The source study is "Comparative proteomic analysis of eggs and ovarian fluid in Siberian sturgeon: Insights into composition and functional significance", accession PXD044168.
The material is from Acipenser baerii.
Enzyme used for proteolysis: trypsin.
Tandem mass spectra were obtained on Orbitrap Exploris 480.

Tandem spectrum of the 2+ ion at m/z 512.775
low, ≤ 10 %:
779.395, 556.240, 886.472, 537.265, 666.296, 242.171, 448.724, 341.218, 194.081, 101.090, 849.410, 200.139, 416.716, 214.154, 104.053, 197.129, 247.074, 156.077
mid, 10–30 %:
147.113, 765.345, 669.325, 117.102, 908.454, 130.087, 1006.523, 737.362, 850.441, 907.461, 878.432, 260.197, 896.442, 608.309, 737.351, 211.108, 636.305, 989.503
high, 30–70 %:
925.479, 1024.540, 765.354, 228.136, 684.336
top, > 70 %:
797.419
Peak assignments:
147.113 y1
260.197 y2
684.336 y6
797.419 y7
925.479 y8
228.136 b2
341.218 b3
765.354 b7
878.432 b8
130.087 y1-NH3
907.461 y8-H2O
908.454 y8-NH3
211.108 b2-NH3
200.139 a2
737.362 a7
850.441 a8
104.053 imm M
Match: VQLMAAELK and a sodium ion in place of a proton (+21.982 Da), position not fixed by the fragments, 0.90
Protein: Vitellogenin (EOD39_12989, A0A662YPP2)
Observed mass: 1023.535 Da